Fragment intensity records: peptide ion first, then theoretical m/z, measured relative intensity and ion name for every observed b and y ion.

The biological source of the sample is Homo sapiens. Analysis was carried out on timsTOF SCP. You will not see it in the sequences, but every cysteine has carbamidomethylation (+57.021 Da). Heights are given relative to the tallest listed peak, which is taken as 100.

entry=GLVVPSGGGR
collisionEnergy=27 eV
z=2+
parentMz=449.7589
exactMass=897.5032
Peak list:
270.1812 | 60% b(3)
433.2154 | 29% y(5)
530.2681 | 100% y(6)
629.3365 | 83% y(7)
728.4050 | 76% y(8)

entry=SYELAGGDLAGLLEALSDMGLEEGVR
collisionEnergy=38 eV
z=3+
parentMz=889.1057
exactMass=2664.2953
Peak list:
251.1026 | 54% b(2)
331.2088 | 58% y(3)
380.1452 | 56% b(3)
445.7237 | 100% y(8)^2+
460.2514 | 35% y(4)
493.2293 | 20% b(4)
503.2371 | 5% y(9)^2+
564.2664 | 45% b(5)
589.2940 | 53% y(5)
621.2878 | 60% b(6)
759.3995 | 40% y(7)
816.4191 | 59% y(15)^2+
880.4484 | 23% y(17)^2+
890.4400 | 56% y(8)
906.4203 | 24% b(9)
977.4575 | 35% b(10)
1005.4670 | 25% y(9)
1034.4789 | 28% b(11)
1092.4990 | 42% y(10)
1205.5830 | 27% y(11)
1260.6471 | 31% b(13)

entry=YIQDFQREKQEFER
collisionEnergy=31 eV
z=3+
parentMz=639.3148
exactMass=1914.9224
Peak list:
277.1547 | 39% b(2)
405.2133 | 49% b(3)
451.2299 | 26% y(3)
561.2885 | 43% y(8)^2+
580.2725 | 13% y(4)
604.8066 | 34% b(9)^2+
625.3178 | 42% y(9)^2+
667.3086 | 23% b(5)
698.8521 | 28% y(10)^2+
708.3311 | 24% y(5)
756.3655 | 41% y(11)^2+
820.3948 | 100% y(12)^2+
876.9368 | 26% y(13)^2+
965.4687 | 7% y(7)

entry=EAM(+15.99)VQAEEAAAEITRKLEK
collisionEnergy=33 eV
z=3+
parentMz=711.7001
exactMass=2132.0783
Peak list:
348.1224 | 35% b(3)
389.2395 | 29% y(3)
447.1908 | 24% b(4)
579.8457 | 27% y(10)^2+
679.8856 | 43% y(12)^2+
744.4069 | 34% y(13)^2+
774.4832 | 31% y(6)
779.9254 | 89% y(14)^2+
843.9547 | 17% y(15)^2+
893.4889 | 100% y(16)^2+
967.0066 | 35% y(17)^2+
1002.5251 | 49% y(18)^2+
1016.6099 | 41% y(8)
1158.6841 | 18% y(10)
1460.6573 | 4% b(14)

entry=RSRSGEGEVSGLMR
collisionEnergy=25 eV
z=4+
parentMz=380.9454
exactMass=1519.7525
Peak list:
306.1594 | 49% y(2)
365.6832 | 46% b(7)^2+
430.2045 | 96% b(8)^2+
476.2650 | 53% y(4)
479.7387 | 100% b(9)^2+
551.7654 | 95% b(11)^2+
563.2970 | 67% y(5)

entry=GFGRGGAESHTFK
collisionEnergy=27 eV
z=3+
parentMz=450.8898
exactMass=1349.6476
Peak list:
238.1242 | 13% b(5)^2+
266.6476 | 16% y(4)^2+
294.1812 | 14% y(2)
310.1635 | 17% y(5)^2+
366.6748 | 19% b(8)^2+
374.6848 | 18% y(6)^2+
395.2289 | 14% y(3)
410.1908 | 16% b(9)^2+
410.2034 | 12% y(7)^2+
418.2197 | 9% b(4)
438.7141 | 19% y(8)^2+
467.2249 | 14% y(9)^2+
475.2412 | 10% b(5)
478.7203 | 26% b(10)^2+
529.2441 | 31% b(11)^2+
532.2626 | 11% b(6)
532.2878 | 26% y(4)
545.2755 | 11% y(10)^2+
573.7861 | 100% y(11)^2+
602.7783 | 18% b(12)^2+
603.2997 | 18% b(7)
619.3198 | 12% y(5)
647.3204 | 15% y(12)^2+
732.3423 | 32% b(8)
748.3624 | 17% y(6)
819.3744 | 23% b(9)
819.3995 | 6% y(7)
876.4210 | 7% y(8)
933.4424 | 9% y(9)
956.4333 | 7% b(10)

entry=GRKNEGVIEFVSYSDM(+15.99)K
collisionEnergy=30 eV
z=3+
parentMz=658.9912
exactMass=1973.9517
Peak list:
294.1482 | 69% y(2)
371.2037 | 41% b(7)^2+
456.2677 | 60% b(4)
496.7233 | 100% y(8)^2+
565.8013 | 91% b(10)^2+
585.3104 | 58% b(5)
615.3355 | 97% b(11)^2+
658.8515 | 86% b(12)^2+
659.2705 | 57% y(5)
741.4002 | 65% b(7)
746.3026 | 94% y(6)
760.3529 | 57% y(13)^2+
845.3710 | 36% y(7)
854.4843 | 80% b(8)
983.5269 | 52% b(9)
992.4393 | 57% y(8)
1121.4819 | 63% y(9)

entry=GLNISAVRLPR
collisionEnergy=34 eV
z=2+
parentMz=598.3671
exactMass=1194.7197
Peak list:
272.1717 | 100% y(2)
285.1557 | 83% b(3)
385.2558 | 63% y(3)
398.2398 | 39% b(4)
798.4944 | 63% y(7)
811.4785 | 49% b(8)
924.5625 | 86% b(9)